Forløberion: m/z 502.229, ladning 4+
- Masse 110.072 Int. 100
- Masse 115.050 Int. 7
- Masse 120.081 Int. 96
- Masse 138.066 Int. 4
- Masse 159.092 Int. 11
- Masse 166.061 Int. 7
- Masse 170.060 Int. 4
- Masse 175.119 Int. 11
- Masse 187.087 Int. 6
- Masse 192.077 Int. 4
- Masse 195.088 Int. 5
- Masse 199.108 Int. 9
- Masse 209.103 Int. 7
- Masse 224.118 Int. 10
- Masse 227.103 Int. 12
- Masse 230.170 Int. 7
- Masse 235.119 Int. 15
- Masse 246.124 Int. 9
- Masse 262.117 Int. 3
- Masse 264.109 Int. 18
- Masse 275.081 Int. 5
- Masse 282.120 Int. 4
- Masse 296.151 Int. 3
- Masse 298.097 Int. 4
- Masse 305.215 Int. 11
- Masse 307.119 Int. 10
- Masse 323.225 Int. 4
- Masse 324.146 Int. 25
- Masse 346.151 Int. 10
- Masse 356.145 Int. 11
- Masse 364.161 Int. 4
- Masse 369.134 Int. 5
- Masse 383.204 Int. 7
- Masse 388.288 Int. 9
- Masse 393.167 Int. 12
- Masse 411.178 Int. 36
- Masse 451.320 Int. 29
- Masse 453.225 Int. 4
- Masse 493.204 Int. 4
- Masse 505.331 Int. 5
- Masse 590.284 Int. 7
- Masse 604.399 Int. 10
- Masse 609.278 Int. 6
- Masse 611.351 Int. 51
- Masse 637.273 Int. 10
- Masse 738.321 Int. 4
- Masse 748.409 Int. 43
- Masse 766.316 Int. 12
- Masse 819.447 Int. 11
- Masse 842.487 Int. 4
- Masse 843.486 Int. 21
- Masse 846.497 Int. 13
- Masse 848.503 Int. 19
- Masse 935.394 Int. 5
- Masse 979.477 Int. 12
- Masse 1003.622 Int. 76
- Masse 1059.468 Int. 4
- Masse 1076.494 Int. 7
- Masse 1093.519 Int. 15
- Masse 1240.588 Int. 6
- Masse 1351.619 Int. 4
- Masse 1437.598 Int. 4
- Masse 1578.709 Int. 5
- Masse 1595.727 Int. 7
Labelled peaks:
m/z 451.320: y1 +K[TMTpro]
m/z 611.351: y2 +C[Carbamidomethyl]
m/z 748.409: y3 +H
m/z 819.447: y4 +A
m/z 979.477: y5 +C[Carbamidomethyl]
m/z 1093.519: y6 +N
m/z 1240.588: y7 +F
m/z 1595.727: y10 +PEE
m/z 411.178: b3 +SWH
m/z 637.273: b5 +PE
m/z 766.316: b6 +E
m/z 1076.494: y6-NH3
m/z 1351.619: y8-H2O
m/z 1578.709: y10-NH3
m/z 393.167: b3-H2O
m/z 246.124: a2
m/z 609.278: a5
m/z 738.321: a6
m/z 199.108: int(PE-CO)
m/z 209.103: int(AH)
m/z 227.103: int(PE)
m/z 235.119: int(HP)
m/z 262.117: int(FN)
m/z 275.081: int(NC[Carbamidomethyl])
m/z 296.151: int(WH-CO)
m/z 298.097: int(HC[Carbamidomethyl])
m/z 324.146: int(WH)
m/z 346.151: int(HPE-H2O)
m/z 356.145: int(PEE)
m/z 364.161: int(HPE)
m/z 369.134: int(C[Carbamidomethyl]AH)
m/z 493.204: int(HPEE)
m/z 110.072: Imm-H
m/z 120.081: Imm-F
m/z 159.092: Imm-W
m/z 305.215: whole tag
Likeliest peptide: SWHPEEFNC[Carbamidomethyl]AHC[Carbamidomethyl]K[TMTpro]
Estimated confidence: firm
Modified residues: carbamidomethylation on C9, carbamidomethylation on C12 and a TMTpro tag on K13
Theoretical neutral mass: 2004.8895 Da
Matched intensity: 68%
Bond coverage: 9 of 12
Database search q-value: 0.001

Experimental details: Source species: Python bivittatus. The sample: material: heart ventricle tissue; mixed: pooled feeding timepoints (TMT multiplex). Peptides were generated by digestion with trypsin. The mass spectrometer was Q Exactive HF-X. Note that fragments of known charge are reported as if singly charged.